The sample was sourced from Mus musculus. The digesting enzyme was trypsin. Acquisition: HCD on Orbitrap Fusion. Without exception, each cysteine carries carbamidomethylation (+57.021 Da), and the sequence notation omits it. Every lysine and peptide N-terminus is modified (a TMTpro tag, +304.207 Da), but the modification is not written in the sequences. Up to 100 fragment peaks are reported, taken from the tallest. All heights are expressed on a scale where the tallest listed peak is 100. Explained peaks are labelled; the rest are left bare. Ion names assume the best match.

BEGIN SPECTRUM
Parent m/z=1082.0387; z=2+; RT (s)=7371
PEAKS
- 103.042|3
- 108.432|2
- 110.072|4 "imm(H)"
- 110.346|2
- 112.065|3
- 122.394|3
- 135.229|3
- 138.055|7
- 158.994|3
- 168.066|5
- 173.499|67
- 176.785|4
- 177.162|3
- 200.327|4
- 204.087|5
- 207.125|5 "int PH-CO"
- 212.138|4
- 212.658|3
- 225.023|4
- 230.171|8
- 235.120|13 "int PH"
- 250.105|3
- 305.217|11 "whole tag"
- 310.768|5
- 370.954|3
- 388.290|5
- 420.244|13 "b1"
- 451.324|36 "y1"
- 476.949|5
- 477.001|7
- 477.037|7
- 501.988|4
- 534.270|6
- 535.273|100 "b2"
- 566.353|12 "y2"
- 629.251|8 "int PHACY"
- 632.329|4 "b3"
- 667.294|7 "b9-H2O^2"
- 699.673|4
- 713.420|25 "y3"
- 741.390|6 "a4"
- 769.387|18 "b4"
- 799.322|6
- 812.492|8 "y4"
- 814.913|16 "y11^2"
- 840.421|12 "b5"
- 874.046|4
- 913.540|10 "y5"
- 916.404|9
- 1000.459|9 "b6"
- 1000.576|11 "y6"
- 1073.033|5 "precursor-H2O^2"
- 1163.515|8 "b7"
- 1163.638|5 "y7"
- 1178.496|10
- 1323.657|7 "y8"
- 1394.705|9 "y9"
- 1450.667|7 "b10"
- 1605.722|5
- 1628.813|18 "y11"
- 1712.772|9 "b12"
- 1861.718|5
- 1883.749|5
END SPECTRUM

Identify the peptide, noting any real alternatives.
DDPHACYSTVFDK
Reliability: high